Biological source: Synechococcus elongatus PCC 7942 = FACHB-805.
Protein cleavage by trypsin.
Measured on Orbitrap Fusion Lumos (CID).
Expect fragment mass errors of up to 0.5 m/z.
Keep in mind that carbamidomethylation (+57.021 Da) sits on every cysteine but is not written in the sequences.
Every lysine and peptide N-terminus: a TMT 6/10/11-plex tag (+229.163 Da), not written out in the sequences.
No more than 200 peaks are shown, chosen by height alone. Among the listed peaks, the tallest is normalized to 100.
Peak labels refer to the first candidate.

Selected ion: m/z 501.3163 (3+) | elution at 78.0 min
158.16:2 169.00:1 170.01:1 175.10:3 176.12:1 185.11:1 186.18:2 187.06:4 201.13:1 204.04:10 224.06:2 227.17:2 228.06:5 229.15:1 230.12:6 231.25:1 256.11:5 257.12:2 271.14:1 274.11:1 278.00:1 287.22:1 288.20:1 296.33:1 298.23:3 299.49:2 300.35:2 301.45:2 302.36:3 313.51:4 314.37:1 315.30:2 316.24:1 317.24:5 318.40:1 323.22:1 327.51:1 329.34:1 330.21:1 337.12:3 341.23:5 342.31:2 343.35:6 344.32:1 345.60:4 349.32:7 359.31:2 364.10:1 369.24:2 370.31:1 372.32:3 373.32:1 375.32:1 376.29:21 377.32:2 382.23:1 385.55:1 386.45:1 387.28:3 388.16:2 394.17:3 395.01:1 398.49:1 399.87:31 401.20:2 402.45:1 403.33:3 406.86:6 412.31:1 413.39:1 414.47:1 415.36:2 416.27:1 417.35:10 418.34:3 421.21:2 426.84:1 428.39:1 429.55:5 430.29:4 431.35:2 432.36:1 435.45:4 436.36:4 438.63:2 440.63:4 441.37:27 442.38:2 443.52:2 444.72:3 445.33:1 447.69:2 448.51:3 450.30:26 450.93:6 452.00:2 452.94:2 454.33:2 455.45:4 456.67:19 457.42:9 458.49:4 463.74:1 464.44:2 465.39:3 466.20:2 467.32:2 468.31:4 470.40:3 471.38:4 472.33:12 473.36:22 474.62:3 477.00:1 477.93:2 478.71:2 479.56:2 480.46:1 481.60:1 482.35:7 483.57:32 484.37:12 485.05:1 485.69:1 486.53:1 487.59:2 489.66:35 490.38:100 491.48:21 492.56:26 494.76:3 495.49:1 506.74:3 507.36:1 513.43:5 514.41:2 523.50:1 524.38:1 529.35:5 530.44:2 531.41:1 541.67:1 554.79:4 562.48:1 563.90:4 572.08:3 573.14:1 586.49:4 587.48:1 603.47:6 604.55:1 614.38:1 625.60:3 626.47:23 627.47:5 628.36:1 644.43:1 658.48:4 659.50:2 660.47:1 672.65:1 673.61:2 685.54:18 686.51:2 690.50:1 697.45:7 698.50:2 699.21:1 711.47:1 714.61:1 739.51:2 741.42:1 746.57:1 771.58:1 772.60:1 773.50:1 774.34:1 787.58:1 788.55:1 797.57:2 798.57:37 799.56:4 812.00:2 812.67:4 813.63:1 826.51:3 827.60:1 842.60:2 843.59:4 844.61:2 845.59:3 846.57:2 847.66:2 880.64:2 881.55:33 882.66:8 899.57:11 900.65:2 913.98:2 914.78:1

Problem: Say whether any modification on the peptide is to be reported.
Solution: No.

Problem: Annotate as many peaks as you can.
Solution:
m/z 376.29: y1 +K
m/z 490.38: y2 +N
m/z 603.47: y3 +L
m/z 513.43: b3 +VIA
m/z 626.47: b4 +I
m/z 697.45: b5 +A
m/z 899.57: b7 +DS
m/z 450.30: b7²⁺
m/z 472.33: y2-H2O
m/z 473.36: y2-NH3
m/z 881.55: b7-H2O
m/z 441.37: b7-H2O²⁺
m/z 377.32: y1 13C
m/z 491.48: y2 13C
m/z 514.41: b3 13C
m/z 604.55: y3 13C
m/z 627.47: b4 13C
m/z 698.50: b5 13C
m/z 882.66: b7-H2O 13C
m/z 900.65: b7 13C

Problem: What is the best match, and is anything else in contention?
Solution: VIAIADSLNK
P(correct): 0.99

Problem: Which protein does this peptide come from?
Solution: Plastoquinone biosynthesis coenzyme/ Coq4 family protein (Synpcc7942_0304, Q31RI3), residues 30 to 39.